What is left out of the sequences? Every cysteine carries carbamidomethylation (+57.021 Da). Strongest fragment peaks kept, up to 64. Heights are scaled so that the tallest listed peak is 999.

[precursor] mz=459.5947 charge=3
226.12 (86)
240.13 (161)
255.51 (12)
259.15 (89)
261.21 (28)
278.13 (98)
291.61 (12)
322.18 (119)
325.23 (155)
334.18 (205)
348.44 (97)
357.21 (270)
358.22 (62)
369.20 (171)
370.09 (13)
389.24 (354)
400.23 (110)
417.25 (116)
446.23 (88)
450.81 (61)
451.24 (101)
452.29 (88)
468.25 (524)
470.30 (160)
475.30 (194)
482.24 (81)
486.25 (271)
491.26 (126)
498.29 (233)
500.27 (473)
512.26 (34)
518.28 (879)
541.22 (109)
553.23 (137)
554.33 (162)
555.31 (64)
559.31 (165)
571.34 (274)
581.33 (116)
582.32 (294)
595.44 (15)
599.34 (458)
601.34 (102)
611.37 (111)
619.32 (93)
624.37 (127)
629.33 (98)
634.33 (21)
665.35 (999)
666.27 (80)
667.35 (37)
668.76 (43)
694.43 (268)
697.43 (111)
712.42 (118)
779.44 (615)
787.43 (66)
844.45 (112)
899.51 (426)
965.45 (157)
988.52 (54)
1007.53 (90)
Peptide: EIKDLLFEIEK
Estimated confidence: very strong
PTMs: none
Molecular formula: C64H105N13O20
Precursor neutral mass: 1375.762 Da
Annotated peaks:
226.12 (86) [?]
240.13 (161) [?]
255.51 (12) [?]
259.15 (89) [?]
261.21 (28) [?]
278.13 (98) [?]
291.61 (12) [?]
322.18 (119) [?]
325.23 (155) [?]
334.18 (205) [?]
348.44 (97) [?]
357.21 (270) [?]
358.22 (62) [?]
369.20 (171) [?]
370.09 (13) [?]
389.24 (354) [y3]
400.23 (110) [?]
417.25 (116) [?]
446.23 (88) [?]
450.81 (61) [?]
451.24 (101) [?]
452.29 (88) [?]
468.25 (524) [b4-H2O]
470.30 (160) [int(IKDL)]
475.30 (194) [?]
482.24 (81) [?]
486.25 (271) [b4]
491.26 (126) [?]
498.29 (233) [?]
500.27 (473) [y4-H2O]
512.26 (34) [?]
518.28 (879) [y4]
541.22 (109) [?]
553.23 (137) [?]
554.33 (162) [?]
555.31 (64) [?]
559.31 (165) [y9-NH3++]
571.34 (274) [a5]
581.33 (116) [b5-H2O]
582.32 (294) [b5-NH3]
595.44 (15) [?]
599.34 (458) [b5]
601.34 (102) [?]
611.37 (111) [?]
619.32 (93) [?]
624.37 (127) [y10++]
629.33 (98) [?]
634.33 (21) [?]
665.35 (999) [y5]
666.27 (80) [?]
667.35 (37) [?]
668.76 (43) [?]
694.43 (268) [?]
697.43 (111) [?]
712.42 (118) [b6]
779.44 (615) [?]
787.43 (66) [?]
844.45 (112) [?]
899.51 (426) [?]
965.45 (157) [?]
988.52 (54) [b8]
1007.53 (90) [?]

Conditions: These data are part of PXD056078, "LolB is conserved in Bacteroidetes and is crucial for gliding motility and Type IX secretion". Sample source (organism): Flavobacterium johnsoniae. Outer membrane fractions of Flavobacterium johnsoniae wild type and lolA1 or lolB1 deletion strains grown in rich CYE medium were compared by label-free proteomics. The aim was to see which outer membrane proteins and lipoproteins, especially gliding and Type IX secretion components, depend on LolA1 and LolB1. enzyme=trypsin. Measured on timsTOF Pro.